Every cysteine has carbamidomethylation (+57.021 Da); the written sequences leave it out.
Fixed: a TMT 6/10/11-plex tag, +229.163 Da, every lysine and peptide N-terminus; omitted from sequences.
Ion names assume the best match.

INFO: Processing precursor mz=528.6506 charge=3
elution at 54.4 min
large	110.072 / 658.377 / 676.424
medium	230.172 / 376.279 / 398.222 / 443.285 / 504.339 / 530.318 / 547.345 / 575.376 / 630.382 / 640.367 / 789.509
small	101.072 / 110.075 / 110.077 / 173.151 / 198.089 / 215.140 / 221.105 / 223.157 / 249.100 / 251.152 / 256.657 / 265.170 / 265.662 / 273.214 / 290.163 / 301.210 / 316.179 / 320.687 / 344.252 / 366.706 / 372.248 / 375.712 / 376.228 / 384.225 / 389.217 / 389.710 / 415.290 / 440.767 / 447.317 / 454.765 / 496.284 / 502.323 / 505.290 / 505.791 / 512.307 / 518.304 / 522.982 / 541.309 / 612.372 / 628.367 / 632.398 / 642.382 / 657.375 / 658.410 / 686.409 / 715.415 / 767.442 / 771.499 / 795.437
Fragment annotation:
m/z 376.279: y1 +K
m/z 447.317: y2 +A
m/z 504.339: y3 +G
m/z 575.376: y4 +A
m/z 676.424: y5 +T
m/z 789.509: y6 +L
m/z 301.210: b1 +A
m/z 372.248: b2 +A
m/z 443.285: b3 +A
m/z 530.318: b4 +S
m/z 658.377: b5 +Q
m/z 795.437: b6 +H
m/z 398.222: b6²⁺
m/z 454.765: b7²⁺ +L
m/z 505.290: b8²⁺ +T
m/z 658.410: y5-H2O
m/z 771.499: y6-H2O
m/z 512.307: b4-H2O
m/z 640.367: b5-H2O
m/z 389.217: b6-H2O²⁺
m/z 389.710: b6-NH3²⁺
m/z 496.284: b8-H2O²⁺
m/z 273.214: a1
m/z 344.252: a2
m/z 415.290: a3
m/z 502.323: a4
m/z 630.382: a5
m/z 767.442: a6
m/z 215.140: internal-LT
m/z 223.157: internal-HL-CO
m/z 251.152: internal-HL
m/z 101.072: immonium Q
m/z 110.072: immonium H
m/z 230.172: intact tag
m/z 505.791: b8²⁺ iso1
Possible peptides:
1) AAASQHLTAGAK, 0.99
Molecular formula: C63[13C]8H120N18[15N]2O20
Intensity explained: 88%
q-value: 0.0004
Source protein: Glyceraldehyde-3-phosphate dehydrogenase (Dhaf_2637, B8FW51)
Residues: 105-116

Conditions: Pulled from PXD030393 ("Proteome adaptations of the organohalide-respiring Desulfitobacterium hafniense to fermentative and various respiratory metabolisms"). This sample is of Desulfitobacterium hafniense DCB-2 origin. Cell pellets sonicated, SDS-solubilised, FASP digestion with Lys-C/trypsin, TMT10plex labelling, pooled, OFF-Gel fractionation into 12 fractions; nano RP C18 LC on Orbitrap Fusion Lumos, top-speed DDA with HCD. Experimental condition: strain: DCB-2; material: cells; extract: OFF-Gel peptide fraction; fraction: 12. The protein sample was treated with trypsin for digestion. Spectra from Orbitrap Fusion Lumos, fragmentation method HCD.